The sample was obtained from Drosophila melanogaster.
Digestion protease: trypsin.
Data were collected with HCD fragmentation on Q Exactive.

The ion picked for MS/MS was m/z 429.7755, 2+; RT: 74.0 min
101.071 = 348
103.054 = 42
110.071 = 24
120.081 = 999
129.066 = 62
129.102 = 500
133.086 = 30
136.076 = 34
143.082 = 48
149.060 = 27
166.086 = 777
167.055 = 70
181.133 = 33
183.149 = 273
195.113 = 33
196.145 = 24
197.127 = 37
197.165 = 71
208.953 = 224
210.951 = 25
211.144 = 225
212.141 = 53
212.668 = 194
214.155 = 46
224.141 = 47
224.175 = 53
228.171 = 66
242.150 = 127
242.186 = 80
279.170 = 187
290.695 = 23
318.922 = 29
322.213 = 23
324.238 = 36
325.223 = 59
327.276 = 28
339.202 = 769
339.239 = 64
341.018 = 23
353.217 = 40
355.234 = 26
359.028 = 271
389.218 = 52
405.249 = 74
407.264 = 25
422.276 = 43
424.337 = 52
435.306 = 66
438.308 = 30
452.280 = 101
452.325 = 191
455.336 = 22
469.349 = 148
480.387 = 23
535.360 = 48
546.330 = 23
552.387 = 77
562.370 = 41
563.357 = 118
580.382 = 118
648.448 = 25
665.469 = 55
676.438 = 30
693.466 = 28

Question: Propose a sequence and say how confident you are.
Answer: {"KLPIQLF": "almost certain"}

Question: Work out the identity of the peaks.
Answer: 101.071 [immonium Q]; 120.081 [immonium F]; 166.086 [y_1]; 224.175 [b_2-H2O]; 242.186 [b_2]; 279.170 [y_2]; 290.695 [b_5++]; 322.213 [b_3-NH3]; 339.202 [int. PIQ]; 339.239 [b_3]; 355.234 [int. IQL]; 389.218 [y_3-H2O]; 452.325 [b_4]; 552.387 [a_5]; 562.370 [b_5-H2O]; 563.357 [b_5-NH3]; 580.382 [b_5]; 665.469 [a_6]; 676.438 [b_6-NH3]; 693.466 [b_6]

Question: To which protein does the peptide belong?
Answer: Retrovirus-related Gag polyprotein from transposon 297 (gag, P20828), residues 159 to 165.

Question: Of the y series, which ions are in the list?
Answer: y1 and y2.